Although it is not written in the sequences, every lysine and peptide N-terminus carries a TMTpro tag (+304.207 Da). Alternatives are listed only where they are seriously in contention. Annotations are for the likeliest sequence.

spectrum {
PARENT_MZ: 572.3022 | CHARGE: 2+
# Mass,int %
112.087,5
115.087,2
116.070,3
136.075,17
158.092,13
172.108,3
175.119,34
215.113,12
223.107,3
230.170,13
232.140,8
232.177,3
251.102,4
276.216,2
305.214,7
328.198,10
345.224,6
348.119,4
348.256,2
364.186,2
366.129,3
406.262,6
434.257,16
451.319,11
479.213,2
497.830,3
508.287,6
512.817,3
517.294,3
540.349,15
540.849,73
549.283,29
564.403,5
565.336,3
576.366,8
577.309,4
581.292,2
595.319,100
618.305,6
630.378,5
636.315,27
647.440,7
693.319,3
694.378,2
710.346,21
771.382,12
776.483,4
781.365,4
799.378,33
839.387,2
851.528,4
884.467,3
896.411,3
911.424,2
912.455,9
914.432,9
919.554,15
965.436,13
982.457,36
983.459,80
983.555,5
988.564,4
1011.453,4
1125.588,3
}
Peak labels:
ion	m/z
y1 +R	175.119
y2 +G	232.140
y3 +L	345.224
y4 +Y	508.287
y5 +S	595.319
y6 +D	710.346
b1 +E	434.257
b2 +D	549.283
b3 +S	636.315
b4 +Y	799.378
b5 +L	912.455
y1-NH3	158.092
y2-NH3	215.113
y3-NH3	328.198
y5-H2O	577.309
y6-NH3	693.319
b3-H2O	618.305
b4-H2O	781.365
a1	406.262
a4	771.382
a5	884.467
internal SY-CO	223.107
internal SY	251.102
internal DSY-H2O	348.119
internal SYL	364.186
internal DSY	366.129
internal DSYL	479.213
imm(R-NH3)	112.087
imm(Y)	136.075
intact tag	305.214
Putative peptide: EDSYLGR, 0.99
Modifications: only the fixed ones | Share of listed intensity explained: 54% | Protein match: Sulfhydryl oxidase 1 (Qsox1, Q8BND5) | Residues: 198-204 | Observed mass: 1142.590 Da

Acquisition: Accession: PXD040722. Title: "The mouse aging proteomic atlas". The sample was obtained from Mus musculus. Recorded for this sample: strain: C57BL/6J; genotype: wild type; mixed in run: ages 6, 15, 24 and 30 months. For digestion, trypsin was used. Spectra from Orbitrap Fusion Lumos.